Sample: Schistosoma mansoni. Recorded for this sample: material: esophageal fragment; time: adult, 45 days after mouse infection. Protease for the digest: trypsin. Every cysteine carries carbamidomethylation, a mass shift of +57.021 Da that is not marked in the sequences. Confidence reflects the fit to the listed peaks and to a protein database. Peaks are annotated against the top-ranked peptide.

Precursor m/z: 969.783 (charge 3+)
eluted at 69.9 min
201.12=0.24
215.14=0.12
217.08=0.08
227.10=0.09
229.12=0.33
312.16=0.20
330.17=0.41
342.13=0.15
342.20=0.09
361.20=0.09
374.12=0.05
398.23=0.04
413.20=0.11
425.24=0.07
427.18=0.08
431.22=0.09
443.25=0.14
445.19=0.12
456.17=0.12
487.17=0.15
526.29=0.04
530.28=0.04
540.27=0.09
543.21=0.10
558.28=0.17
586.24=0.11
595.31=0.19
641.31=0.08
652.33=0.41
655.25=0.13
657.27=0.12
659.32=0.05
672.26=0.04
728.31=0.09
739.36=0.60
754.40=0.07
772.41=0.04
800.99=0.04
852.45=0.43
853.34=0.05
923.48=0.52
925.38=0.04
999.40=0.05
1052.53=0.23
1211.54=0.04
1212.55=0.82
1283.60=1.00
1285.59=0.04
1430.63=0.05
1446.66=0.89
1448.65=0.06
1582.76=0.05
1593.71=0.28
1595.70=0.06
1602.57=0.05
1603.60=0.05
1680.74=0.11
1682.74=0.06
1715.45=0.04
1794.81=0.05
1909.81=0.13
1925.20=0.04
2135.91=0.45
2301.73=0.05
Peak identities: y2 (361.20), y4 (595.31), y5 (652.33), y6 (739.36), y7 (852.45), y8 (923.48), y9 (1052.53), y10 (1212.55), y11 (1283.60), y12 (1446.66), y13 (1593.71), y14 (1680.74), y15 (1794.81), y16 (1909.81), y18 (2135.91), b2 (229.12), b3 (342.20), b4 (443.25), b5 (558.28), b7 (772.41), b4-18 (425.24), b5-18 (540.27), b7-18 (754.40), a2 (201.12), a5 (530.28), int(IT) (215.14), int(TD) (217.08), int(PE) (227.10), int(DIT-18) (312.16), int(DIT) (330.17), int(PED) (342.13), int(TDLT) (431.22), int(DITD) (445.19), int(PEDN) (456.17), int(PEDNS) (543.21)
Assignment: LDITDLTPEDNSFYACEALSGPHWR
Confidence: 95%
Also possible: LDITDTLPEDNSFYACEALSGPHWR (5%)
Formula: C128H187N33O43S
Theoretical neutral mass: 2906.3181 Da
Backbone bonds with an ion: 19 of 24
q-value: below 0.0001
Measured neutral mass: 2906.327 Da